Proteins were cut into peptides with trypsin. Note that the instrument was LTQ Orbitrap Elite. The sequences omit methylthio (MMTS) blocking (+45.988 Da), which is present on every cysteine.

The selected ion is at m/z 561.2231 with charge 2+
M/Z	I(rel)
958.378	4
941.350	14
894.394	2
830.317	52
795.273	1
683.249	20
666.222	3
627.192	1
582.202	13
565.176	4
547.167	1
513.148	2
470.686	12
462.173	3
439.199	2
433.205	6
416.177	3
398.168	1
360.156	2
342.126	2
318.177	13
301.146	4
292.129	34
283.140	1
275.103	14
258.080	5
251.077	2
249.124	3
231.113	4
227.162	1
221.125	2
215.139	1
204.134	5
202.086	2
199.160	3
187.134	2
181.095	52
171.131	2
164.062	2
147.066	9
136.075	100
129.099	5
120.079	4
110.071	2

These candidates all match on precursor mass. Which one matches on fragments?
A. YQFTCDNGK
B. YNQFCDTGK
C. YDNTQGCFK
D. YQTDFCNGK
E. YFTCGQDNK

Answer: A

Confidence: 0.99
Peak labels: 136.075 is imm(Y); 830.317 is y7; 292.129 is b2; 683.249 is y6; 275.103 is b2-NH3; 941.350 is y8-NH3; 318.177 is y3; 582.202 is y5; 470.686 is y8-H2O++; 433.205 is y4; 204.134 is y2; 120.079 is imm(F); 565.176 is y5-NH3; 958.378 is y8; 231.113 is internal-FT-H2O; 416.177 is y4-NH3; 666.222 is y6-NH3; 249.124 is internal-FT; 439.199 is b3; 342.126 is y6++; 513.148 is internal-FTCD